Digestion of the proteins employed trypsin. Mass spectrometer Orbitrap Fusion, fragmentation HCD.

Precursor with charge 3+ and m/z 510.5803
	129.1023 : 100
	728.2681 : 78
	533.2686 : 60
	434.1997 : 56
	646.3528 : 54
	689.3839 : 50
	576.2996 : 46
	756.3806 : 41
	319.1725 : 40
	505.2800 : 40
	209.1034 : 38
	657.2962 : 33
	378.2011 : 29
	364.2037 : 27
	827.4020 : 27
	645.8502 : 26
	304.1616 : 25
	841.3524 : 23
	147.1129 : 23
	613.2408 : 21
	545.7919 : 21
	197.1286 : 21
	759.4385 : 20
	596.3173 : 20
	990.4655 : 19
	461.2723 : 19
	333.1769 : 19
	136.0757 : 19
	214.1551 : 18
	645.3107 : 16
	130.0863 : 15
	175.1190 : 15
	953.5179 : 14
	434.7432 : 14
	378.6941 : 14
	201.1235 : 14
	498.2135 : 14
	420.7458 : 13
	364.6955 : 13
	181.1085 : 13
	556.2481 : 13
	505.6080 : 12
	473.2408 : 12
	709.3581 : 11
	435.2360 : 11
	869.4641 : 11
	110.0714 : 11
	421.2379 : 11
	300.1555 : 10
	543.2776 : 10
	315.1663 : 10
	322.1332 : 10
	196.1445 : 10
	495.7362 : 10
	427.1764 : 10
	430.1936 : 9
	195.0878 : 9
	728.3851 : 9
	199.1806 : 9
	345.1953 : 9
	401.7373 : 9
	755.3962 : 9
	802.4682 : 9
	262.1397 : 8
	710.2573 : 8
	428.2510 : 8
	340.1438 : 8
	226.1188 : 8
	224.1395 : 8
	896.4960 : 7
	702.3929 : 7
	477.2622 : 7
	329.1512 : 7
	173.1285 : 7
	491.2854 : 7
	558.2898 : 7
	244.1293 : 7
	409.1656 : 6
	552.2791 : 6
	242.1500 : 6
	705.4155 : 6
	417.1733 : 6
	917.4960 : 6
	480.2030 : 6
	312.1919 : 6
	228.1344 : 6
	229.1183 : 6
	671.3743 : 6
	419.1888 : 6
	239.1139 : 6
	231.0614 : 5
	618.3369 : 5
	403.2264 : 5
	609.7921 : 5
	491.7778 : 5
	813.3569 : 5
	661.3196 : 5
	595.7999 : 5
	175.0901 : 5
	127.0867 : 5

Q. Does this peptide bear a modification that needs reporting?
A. No, nothing to report.

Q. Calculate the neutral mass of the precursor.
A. 1528.719 Da, obtained as 3 × (m/z − 1.00728).

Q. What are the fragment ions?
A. 129.1023 y1-H2O, 728.2681 b7, 689.3839 y6, 576.2996 y5, 209.1034 b2, 841.3524 b8, 147.1129 y1, 613.2408 b6, 461.2723 y4, 333.1769 y3, 130.0863 y1-NH3, 498.2135 b5, 181.1085 a2, 110.0714 imm H, 543.2776 y10-H2O++, 315.1663 y3-H2O, 322.1332 b3-H2O, 427.1764 b4, 430.1936 int. DKAD, 345.1953 y6++, 401.7373 y7++, 802.4682 y7, 262.1397 y2, 710.2573 b7-H2O, 340.1438 b3, 558.2898 y5-H2O, 244.1293 y2-H2O, 409.1656 b4-H2O, 552.2791 y10++, 917.4960 y8, 480.2030 b5-H2O, 671.3743 y6-H2O, 813.3569 a8, 661.3196 y12++, 595.7999 y11++

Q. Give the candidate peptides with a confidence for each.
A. HAMSADDLLDKADK
Conf.: almost certain
Another precursor seems to contribute: IKADIYAVTHDER, 3+, precursor 510.94. Ions: 175.1190 y1, 304.1616 y2, 419.1888 y3, 428.2510 b4, 556.2481 y4, 657.2962 y5, 827.4020 y7, 990.4655 y8